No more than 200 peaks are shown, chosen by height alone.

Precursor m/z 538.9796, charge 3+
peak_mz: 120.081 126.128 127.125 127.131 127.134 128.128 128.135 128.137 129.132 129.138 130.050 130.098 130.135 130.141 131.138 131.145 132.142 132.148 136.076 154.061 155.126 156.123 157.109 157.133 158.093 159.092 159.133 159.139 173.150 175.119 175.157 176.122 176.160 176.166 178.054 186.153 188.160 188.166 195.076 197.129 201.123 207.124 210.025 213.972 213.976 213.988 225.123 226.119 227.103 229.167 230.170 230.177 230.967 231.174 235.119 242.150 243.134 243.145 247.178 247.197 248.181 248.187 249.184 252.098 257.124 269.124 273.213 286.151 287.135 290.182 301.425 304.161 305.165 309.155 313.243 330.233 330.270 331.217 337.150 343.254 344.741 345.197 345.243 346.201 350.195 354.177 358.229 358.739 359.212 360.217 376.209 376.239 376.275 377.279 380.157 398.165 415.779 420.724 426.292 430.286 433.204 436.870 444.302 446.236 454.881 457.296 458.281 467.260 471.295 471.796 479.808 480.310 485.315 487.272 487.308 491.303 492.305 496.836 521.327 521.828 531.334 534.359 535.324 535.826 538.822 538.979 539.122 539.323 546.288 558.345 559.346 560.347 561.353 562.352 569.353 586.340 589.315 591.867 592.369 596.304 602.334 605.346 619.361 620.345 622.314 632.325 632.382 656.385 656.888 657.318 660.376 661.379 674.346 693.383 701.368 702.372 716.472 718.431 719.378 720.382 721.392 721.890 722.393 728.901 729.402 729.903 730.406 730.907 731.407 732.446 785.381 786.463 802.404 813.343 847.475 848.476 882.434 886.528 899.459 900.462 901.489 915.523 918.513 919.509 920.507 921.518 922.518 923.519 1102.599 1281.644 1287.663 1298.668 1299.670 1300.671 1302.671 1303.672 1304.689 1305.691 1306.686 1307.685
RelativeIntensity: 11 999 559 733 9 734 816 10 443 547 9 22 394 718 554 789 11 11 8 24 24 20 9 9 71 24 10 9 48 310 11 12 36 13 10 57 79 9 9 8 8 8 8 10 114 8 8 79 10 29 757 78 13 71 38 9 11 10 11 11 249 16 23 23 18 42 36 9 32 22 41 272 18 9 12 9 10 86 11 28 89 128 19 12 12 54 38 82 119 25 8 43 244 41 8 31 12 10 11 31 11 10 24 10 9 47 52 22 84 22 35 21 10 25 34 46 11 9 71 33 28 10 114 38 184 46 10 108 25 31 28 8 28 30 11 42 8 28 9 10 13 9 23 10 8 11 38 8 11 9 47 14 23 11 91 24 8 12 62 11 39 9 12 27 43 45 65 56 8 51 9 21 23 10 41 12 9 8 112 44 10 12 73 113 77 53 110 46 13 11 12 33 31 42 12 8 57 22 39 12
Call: (tmt)-EK(tmt)PQQLEER
Confidence in the match: very strong
PTMs: a TMT 6/10/11-plex tag on the N-terminus and a TMT 6/10/11-plex tag on K2
Molecular formula: C64[13C]8H121N17[15N]2O22
Calculated monoisotopic mass: 1613.9143 Da
Backbone bonds with an ion: 8 of 8
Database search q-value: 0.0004
Protein: Centrosomal protein of 164 kDa (Cep164, Q5DU05)
Position in protein: 598-606
Protein's organism: Mus musculus
Observed mass: 1613.917 Da
Stretches of unproven order: none
Fragment assignments:
mz,ion
126.13,reporter
127.13,reporter
127.13,reporter
127.13,reporter
128.13,reporter
128.14,reporter
128.14,reporter
129.13,reporter
129.14,reporter
130.14,reporter
130.14,reporter
131.14,reporter
131.15,reporter
132.14,reporter isotope
132.15,reporter isotope
157.11,y1-H2O
158.09,y1-NH3
175.12,y1
176.12,y1 isotope
230.17,intact tag
231.17,intact tag isotope
286.15,y2-H2O
287.14,y2-NH3
304.16,y2
305.17,y2 isotope
331.22,a1
354.18,int(PQQ)
358.74,b2++
359.21,b1
360.22,b1 isotope
433.20,y3
467.26,int(PQQL)
471.30,b4++
471.80,b4++ isotope
535.32,b5++
535.83,b5++ isotope
538.98,parent+++
546.29,y4
591.87,b6++
592.37,b6++ isotope
596.30,int(PQQLE)
620.35,y8-NH3++
656.39,b7++
656.89,b7++ isotope
657.32,y5-NH3
674.35,y5
716.47,b2
785.38,y6-NH3
802.40,y6
882.43,y7-NH3
899.46,y7
900.46,y7 isotope

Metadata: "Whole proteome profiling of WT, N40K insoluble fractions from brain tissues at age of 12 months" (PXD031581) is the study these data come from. The origin of the sample is Mus musculus. Experimental condition: run type: fraction series; material: hippocampus; time: 12 months of age; extract: RIPA-insoluble fraction (8 M urea, 2% SDS); tmt mix: wild type and N40K transgenic; fraction: 33. Proteins were digested with trypsin. Instrument: Q Exactive HF, HCD.